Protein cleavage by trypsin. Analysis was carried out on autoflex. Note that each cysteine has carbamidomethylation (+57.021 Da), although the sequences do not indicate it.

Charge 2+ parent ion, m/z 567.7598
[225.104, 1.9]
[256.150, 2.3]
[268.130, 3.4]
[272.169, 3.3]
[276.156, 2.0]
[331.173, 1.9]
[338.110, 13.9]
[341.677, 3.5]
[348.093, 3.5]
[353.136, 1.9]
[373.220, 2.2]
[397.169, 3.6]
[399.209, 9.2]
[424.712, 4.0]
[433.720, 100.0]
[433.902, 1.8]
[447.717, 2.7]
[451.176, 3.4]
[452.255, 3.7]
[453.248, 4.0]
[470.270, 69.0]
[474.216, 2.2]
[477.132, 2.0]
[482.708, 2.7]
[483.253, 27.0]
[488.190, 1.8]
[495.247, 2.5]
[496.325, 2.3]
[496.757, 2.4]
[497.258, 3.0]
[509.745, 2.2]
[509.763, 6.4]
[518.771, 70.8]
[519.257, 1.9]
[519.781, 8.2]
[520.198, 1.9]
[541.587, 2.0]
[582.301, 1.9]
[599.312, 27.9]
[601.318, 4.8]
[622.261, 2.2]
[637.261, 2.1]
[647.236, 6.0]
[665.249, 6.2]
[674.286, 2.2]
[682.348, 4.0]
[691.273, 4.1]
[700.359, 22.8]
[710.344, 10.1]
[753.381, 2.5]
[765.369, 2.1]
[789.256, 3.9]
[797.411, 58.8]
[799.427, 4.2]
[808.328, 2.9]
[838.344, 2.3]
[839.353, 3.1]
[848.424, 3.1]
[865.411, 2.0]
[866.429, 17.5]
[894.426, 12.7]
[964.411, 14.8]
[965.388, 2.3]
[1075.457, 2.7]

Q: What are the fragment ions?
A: y2+ 272.169; y3+ 373.220; y4+ 470.270; y5+ 599.312; y6+ 700.359; y7+ 797.411; y7++ 399.209; y8+ 964.411; y8++ 482.708; b3+ 338.110; b6+ 665.249; y4-H2O+ 452.255; y4-NH3+ 453.248; y6-H2O+ 682.348; y6-H2O++ 341.677; y8-H3PO4+ 866.429; y8-H3PO4++ 433.720; y9-H3PO4++ 483.253; b6-H2O+ 647.236; b8-H3PO4+ 765.369; p-H3PO4++ 518.771

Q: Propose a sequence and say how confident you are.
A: {"AVS(+79.97)PTEPTPR": 0.99}